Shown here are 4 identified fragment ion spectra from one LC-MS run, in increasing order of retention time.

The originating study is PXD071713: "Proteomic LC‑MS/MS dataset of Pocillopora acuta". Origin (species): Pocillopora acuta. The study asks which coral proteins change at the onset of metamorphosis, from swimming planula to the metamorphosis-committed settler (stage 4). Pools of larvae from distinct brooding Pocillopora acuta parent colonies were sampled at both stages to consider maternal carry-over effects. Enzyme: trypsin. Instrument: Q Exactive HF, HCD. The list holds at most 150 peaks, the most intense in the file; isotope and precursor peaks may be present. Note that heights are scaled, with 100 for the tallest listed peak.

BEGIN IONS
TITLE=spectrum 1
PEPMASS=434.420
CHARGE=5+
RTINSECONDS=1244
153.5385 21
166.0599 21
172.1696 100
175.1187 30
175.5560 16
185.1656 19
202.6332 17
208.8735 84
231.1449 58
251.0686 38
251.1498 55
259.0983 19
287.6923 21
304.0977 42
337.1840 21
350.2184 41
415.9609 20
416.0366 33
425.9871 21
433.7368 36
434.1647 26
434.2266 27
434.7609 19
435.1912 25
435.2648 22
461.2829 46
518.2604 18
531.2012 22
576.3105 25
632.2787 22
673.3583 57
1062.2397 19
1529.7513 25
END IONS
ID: VIHVNLM[Oxidation]YEHNQPDGTKR as its M+1 isotope
Conf.: 0.85
Close rivals: other (confidence 0.15)
Chemical formula: C93H147N29O29S
Peak labels:
175.12 → y1
185.17 → a2
202.63 → y3²⁺
231.14 → y4²⁺
337.18 → y6²⁺
350.22 → b3
461.28 → y4
576.31 → y5
673.36 → y6

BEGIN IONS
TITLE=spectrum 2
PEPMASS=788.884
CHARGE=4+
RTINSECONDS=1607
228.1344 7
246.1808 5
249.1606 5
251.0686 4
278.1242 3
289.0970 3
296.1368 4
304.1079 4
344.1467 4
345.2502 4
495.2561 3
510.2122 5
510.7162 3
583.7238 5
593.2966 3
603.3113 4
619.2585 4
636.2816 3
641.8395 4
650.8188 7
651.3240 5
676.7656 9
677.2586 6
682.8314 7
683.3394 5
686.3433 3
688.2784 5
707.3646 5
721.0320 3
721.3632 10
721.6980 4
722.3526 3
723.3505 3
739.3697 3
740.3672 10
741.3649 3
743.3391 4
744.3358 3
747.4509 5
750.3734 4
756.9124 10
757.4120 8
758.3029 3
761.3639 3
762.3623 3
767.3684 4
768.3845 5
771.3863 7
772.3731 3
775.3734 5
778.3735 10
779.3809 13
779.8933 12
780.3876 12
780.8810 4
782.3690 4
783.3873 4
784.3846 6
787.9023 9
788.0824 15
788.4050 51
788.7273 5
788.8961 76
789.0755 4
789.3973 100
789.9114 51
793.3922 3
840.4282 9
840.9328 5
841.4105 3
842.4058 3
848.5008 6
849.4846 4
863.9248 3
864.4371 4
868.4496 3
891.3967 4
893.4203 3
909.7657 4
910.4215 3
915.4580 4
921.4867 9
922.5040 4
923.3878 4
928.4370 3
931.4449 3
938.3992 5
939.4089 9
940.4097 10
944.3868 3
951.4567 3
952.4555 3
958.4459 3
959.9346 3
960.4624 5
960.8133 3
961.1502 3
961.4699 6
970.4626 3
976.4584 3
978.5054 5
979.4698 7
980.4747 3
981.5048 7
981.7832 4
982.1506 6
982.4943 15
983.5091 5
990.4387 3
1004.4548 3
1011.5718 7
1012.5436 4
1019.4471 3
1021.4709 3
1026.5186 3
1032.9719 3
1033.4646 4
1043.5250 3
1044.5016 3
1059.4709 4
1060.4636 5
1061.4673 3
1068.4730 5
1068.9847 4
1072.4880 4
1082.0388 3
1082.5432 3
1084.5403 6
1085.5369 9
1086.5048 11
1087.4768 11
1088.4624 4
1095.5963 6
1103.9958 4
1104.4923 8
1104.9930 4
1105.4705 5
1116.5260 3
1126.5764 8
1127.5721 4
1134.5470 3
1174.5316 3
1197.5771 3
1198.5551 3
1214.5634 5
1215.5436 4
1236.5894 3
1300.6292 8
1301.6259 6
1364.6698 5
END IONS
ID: AHSLQSTDYGHDLN[Deamidated]SAM[Oxidation]VLLNKHEAVER
Conf.: 0.85
Close rivals: other (confidence 0.15)
Chemical formula: C133H210N40O47S
Peak labels:
278.12 → b3-H2O
296.14 → b3
603.31 → y5
722.35 → y6-H2O
723.35 → y6-NH3
740.37 → y6
741.36 → y6 isotope
784.38 → precursor-H2O⁴⁺
864.44 → y15²⁺
868.45 → y7
923.39 → b17²⁺
978.51 → y17²⁺
982.15 → y26³⁺
982.49 → y8
1060.46 → b10
1061.47 → b10 isotope
1095.60 → y9
1198.56 → b22-NH3²⁺
1214.56 → y21²⁺

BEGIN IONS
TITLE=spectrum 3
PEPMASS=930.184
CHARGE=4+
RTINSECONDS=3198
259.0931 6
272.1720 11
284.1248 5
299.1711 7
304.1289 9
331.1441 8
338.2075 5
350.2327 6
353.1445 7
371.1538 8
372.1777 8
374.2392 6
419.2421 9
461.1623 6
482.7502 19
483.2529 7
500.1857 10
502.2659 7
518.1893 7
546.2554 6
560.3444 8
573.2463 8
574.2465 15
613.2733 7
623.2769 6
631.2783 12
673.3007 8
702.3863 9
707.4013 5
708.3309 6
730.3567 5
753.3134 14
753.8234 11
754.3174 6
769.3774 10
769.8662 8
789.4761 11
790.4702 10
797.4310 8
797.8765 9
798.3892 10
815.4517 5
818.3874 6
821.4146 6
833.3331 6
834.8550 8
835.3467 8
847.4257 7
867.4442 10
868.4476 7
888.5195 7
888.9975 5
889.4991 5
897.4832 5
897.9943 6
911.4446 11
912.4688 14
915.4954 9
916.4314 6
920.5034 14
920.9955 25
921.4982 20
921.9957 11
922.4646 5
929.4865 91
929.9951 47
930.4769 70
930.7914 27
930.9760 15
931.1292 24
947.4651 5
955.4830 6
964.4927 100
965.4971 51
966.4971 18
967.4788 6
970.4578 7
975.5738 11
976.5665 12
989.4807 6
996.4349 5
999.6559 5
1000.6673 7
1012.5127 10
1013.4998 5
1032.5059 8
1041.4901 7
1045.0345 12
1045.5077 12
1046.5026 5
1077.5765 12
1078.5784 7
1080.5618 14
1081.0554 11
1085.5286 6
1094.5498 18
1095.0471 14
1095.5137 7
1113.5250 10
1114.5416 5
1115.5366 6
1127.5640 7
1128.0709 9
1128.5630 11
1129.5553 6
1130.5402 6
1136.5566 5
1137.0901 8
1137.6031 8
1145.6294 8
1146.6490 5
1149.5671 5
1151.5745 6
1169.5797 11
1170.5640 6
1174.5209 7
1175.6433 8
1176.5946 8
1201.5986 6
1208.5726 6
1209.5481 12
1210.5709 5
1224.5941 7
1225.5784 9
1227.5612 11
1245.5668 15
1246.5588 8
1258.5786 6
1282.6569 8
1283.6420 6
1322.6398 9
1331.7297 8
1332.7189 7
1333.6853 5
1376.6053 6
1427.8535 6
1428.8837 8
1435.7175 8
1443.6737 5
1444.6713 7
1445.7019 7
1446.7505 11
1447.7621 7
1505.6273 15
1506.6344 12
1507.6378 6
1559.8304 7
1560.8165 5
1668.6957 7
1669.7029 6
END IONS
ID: SN[Deamidated]EELVKDEEAMEYLLEVGPDTM[Oxidation]IPC[Carbamidomethyl]FSVNLK as its M+1 isotope
Conf.: 0.90
Close rivals: none found
Chemical formula: C161H254N36O58S3
Peak labels:
371.15 → int. GPDT
372.18 → int. EEL
374.24 → y3
482.75 → y8²⁺
483.25 → y8²⁺ isotope
560.34 → y5
574.25 → b5
623.28 → b11²⁺
673.30 → b6
707.40 → y6
753.31 → b13²⁺
769.38 → y13²⁺
797.88 → y14²⁺
834.86 → b14²⁺
847.43 → y15²⁺
867.44 → y7
868.45 → y7 isotope
916.43 → b8
947.47 → y8-NH3
964.49 → y8
965.50 → y8 isotope
966.50 → y8 2nd isotope
1077.58 → y9
1078.58 → y9 isotope
1174.52 → b10
1210.57 → y31³⁺
1224.59 → y10
1227.56 → b11-H2O
1245.57 → b11
1376.61 → b12
1505.63 → b13
1506.63 → b13 isotope
1507.64 → b13 2nd isotope
1668.70 → b14
1669.70 → b14 isotope

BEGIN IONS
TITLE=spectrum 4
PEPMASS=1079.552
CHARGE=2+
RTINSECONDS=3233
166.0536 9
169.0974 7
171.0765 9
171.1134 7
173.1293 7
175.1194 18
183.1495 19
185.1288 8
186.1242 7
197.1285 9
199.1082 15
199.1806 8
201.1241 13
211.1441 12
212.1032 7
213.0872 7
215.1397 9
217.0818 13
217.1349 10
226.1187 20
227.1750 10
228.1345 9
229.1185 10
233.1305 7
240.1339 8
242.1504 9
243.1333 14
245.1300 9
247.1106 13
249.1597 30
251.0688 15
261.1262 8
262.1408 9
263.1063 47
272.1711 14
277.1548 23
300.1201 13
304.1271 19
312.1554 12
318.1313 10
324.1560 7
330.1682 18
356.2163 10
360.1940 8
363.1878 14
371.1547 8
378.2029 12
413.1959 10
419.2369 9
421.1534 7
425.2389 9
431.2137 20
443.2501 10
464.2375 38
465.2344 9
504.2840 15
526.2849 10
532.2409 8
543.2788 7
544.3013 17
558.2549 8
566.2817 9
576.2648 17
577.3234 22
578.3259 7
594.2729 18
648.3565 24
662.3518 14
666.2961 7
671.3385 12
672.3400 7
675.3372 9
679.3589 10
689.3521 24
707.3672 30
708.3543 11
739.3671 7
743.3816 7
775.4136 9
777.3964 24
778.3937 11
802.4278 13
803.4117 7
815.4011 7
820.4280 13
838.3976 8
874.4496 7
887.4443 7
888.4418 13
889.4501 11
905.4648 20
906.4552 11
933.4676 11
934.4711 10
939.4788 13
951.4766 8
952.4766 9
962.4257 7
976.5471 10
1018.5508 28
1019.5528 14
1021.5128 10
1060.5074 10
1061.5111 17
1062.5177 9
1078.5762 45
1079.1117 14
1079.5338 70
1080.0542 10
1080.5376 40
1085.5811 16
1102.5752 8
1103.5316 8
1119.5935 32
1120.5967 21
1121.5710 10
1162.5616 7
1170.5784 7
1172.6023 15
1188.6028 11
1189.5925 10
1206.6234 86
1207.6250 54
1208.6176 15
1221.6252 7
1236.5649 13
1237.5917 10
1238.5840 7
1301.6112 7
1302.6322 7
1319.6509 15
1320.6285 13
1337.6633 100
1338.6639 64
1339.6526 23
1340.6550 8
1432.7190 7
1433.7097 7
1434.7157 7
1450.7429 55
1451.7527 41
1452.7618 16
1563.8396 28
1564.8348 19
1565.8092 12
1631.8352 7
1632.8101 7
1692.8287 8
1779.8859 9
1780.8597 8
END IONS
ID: LYTSQ[Deamidated]LLMSTLQEALTTDK as its M+1 isotope
Conf.: 0.90
Close rivals: none found
Chemical formula: C94H157N21O34S
Peak labels:
185.13 → int. AL
197.13 → int. TL-H2O
199.18 → int. LL-CO
215.14 → int. TL
217.08 → int. SQ[Deamidated]
217.13 → int. LM-CO
227.18 → int. LL
242.15 → int. LQ
243.13 → int. Q[Deamidated]L
245.13 → int. LM
249.16 → a2
262.14 → y2
277.15 → b2
300.12 → int. TSQ[Deamidated]-H2O
312.16 → int. SQ[Deamidated]L-H2O
318.13 → int. TSQ[Deamidated]
330.17 → int. SQ[Deamidated]L
356.22 → int. Q[Deamidated]LL
360.19 → b3-H2O
363.19 → y3
378.20 → b3
431.21 → int. TSQ[Deamidated]L
443.25 → int. SQ[Deamidated]LL
464.24 → y4
465.23 → b4
566.28 → a5
576.26 → b5-H2O
577.32 → y5
578.33 → y5 isotope
594.27 → b5
648.36 → y6
689.35 → b6-H2O
707.37 → b6
777.40 → y7
778.39 → y7 isotope
802.43 → b7-H2O
803.41 → b7-NH3
887.44 → y8-H2O
888.44 → y8-NH3
889.45 → y8-NH3 isotope
905.46 → y8
933.47 → b8-H2O
934.47 → b8-H2O isotope
951.48 → b8
952.48 → b8 isotope
1018.55 → y9
1019.55 → y9 isotope
1021.51 → b9-NH3
1102.58 → y10-NH3
1119.59 → y10
1120.60 → y10 isotope
1121.57 → b10-H2O
1188.60 → y11-H2O
1206.62 → y11
1207.63 → y11 isotope
1319.65 → y12-H2O
1320.63 → y12-NH3
1337.66 → y12
1338.66 → y12 isotope
1432.72 → y13-H2O
1433.71 → y13-NH3
1434.72 → y13-NH3 isotope
1450.74 → y13
1451.75 → y13 isotope
1452.76 → y13 2nd isotope
1563.84 → y14
1564.83 → y14 isotope
1779.89 → y16